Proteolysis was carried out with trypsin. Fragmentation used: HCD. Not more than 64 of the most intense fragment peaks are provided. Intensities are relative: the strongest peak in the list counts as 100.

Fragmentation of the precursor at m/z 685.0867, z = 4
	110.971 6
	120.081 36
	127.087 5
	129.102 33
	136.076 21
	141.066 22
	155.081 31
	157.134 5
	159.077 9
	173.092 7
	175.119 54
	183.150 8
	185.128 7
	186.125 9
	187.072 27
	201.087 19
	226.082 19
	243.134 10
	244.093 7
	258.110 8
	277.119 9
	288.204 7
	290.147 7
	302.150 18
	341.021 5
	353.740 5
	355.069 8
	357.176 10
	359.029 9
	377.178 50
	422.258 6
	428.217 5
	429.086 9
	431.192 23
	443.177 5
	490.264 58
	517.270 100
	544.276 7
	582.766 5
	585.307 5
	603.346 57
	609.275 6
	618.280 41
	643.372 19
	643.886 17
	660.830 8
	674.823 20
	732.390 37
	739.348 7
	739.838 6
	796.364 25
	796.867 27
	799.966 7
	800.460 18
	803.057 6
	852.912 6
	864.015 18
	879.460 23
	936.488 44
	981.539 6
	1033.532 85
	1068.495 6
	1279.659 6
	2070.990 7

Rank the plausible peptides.
GKEDGKDSEFAAIENLPGFELLSDR
Confidence: almost certain

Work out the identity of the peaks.
120.08 = immonium F | 127.09 = int. PG-CO | 155.08 = int. PG | 157.13 = int. AI-CO | 175.12 = y1 | 185.13 = int. AI | 186.13 = b2 | 226.08 = int. EN-H2O | 243.13 = int. IE | 244.09 = int. EN | 277.12 = int. EF | 290.15 = y2 | 302.15 = int. PGF | 357.18 = int. IEN | 377.18 = y3 | 428.22 = int. AIEN | 431.19 = int. PGFE | 490.26 = y4 | 517.27 = y9^2 | 544.28 = int. PGFEL | 582.77 = b11^2 | 603.35 = y5 | 609.28 = b12-H2O^2 | 618.28 = b12^2 | 674.82 = b13^2 | 732.39 = y6 | 739.35 = b14^2 | 796.36 = b15^2 | 796.87 = b15^2+i | 852.91 = b16^2 | 879.46 = y7 | 936.49 = y8 | 1033.53 = y9

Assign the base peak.
m/z 517.270: y9^2, the last 9 residues (PGFELLSDR), charge 2+.

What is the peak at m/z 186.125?
m/z 186.125 is assigned as b2, that is, the first 2 residues (GK), charge 1+.

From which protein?
Transcriptional adapter 2-beta (TADA2B, Q86TJ2), residues 330 to 354.